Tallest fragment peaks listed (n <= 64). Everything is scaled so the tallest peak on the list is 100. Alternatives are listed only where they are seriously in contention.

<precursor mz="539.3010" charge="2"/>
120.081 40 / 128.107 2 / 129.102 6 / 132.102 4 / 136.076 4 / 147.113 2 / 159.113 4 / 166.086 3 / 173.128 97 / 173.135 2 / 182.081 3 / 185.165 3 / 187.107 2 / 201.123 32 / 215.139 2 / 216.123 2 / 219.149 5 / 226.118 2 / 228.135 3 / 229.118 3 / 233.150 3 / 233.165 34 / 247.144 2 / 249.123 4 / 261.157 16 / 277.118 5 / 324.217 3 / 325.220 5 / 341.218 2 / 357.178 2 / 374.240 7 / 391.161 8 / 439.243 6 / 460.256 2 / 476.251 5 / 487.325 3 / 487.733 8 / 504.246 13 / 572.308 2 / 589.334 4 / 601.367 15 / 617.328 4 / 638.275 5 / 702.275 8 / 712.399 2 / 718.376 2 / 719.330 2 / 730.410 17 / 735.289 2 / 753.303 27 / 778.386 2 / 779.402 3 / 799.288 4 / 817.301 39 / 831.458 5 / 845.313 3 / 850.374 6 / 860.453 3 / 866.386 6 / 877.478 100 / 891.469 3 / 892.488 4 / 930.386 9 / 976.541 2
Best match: TVFENLINK
Reliability: near certain, 99%
Elemental formula: C49H80N12O15
Precursor mass error: +0.8 ppm
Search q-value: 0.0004
Protein: Exportin-6 (XPO6, Q96QU8)
Position in protein: 66-74
Order taken from the database: none
Peak annotations: 120.08 F immonium, 129.10 y1-H2O, 147.11 y1, 173.13 a2, 201.12 b2, 219.15 internal VF-CO, 228.14 internal NL, 247.14 internal VF, 249.12 internal FE-CO, 261.16 y2, 277.12 internal FE, 341.22 internal NLI, 357.18 internal ENL, 374.24 y3, 391.16 internal FEN, 439.24 y7^2, 487.33 y4, 504.25 internal FENL, 601.37 y5, 712.40 y6-H2O, 730.41 y6, 860.45 y7-NH3, 877.48 y7, 976.54 y8

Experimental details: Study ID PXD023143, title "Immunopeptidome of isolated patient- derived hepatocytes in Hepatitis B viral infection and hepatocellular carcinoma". The sample was prepared from Homo sapiens. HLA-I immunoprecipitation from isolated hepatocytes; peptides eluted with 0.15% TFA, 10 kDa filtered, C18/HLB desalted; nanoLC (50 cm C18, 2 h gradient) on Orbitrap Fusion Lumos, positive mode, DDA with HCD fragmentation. Conditions of this sample: extract: HLA-I bound peptides (immunoprecipitation). Was there a digestion step? No, the peptides were measured without protease treatment. Instrument: Orbitrap Fusion Lumos; fragmentation: HCD.